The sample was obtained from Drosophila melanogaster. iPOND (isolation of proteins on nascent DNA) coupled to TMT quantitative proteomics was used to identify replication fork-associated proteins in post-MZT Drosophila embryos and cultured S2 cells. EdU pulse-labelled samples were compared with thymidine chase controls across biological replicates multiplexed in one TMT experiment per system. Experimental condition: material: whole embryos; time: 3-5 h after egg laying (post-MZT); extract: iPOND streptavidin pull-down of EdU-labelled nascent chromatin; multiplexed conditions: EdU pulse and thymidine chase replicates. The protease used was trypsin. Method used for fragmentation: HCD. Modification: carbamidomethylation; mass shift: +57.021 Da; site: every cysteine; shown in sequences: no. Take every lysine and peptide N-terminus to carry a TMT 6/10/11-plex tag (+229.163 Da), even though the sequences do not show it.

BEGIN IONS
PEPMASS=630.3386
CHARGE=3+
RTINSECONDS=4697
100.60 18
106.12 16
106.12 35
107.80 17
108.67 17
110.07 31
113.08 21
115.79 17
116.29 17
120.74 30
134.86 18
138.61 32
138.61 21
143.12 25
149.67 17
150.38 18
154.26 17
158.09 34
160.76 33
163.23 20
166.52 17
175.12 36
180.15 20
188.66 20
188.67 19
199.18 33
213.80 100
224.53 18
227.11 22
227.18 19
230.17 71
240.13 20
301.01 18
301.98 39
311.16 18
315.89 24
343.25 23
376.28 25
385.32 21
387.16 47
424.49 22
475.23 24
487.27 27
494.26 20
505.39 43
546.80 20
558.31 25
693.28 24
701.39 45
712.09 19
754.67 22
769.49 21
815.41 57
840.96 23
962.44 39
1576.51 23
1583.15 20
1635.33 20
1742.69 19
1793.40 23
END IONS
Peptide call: QEAAEGM(ox)LIILAGGDR
Estimated probability: 0.90
Modifications: oxidation on M7; Molecular formula: C77[13C]4H138N21[15N]O27S; Calculated mass: 1887.9927 Da; Error: +0.7 ppm; Protein match: Cytokine-like nuclear factor N-PAC (Ndf, Q8T079); Residues: 441-456; Precursor neutral mass: 1887.994 Da
Peak annotations: 230.17 [intact tag]; 815.41 [b6]; 387.16 [y4-NH3]; 701.39 [y7]; 962.44 [b7]; 175.12 [y1]; 158.09 [y1-NH3]; 487.27 [b2]; 558.31 [b3]; 475.23 [y5]